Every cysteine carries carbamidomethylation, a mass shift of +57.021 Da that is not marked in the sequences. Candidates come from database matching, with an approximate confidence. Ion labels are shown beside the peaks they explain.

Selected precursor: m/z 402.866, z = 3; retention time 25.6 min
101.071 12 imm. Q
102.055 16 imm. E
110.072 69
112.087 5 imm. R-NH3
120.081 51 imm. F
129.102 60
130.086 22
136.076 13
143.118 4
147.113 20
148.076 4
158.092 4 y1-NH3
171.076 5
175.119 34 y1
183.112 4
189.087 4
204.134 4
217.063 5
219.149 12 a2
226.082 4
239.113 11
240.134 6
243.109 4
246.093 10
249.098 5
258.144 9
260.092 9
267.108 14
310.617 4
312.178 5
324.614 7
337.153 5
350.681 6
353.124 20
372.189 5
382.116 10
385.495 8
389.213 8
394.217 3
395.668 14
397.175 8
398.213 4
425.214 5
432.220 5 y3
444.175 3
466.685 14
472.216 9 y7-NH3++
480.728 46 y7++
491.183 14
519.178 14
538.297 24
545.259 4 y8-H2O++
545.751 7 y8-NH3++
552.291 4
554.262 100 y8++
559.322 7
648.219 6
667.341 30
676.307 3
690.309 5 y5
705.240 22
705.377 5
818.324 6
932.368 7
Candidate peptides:
- VFNREEQER | 98%
Formula: C50H79N17O18
Monoisotopic mass: 1205.5789 Da
Share of listed intensity explained: 36%
Cleavages seen: 5 of 8
From protein: Protocadherin 9 (Pcdh9, F8VPK8)
Protein positions: 529-537
Species: Mus musculus
Order not fixed by the main ion series: N3-R4, Q7-E8

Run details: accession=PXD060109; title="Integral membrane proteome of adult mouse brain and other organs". This one is from Mus musculus. The sample: genotype: wild type; material: forebrain; extract: integral membrane fraction (carbonate-extracted); time: adult. Digestion: trypsin.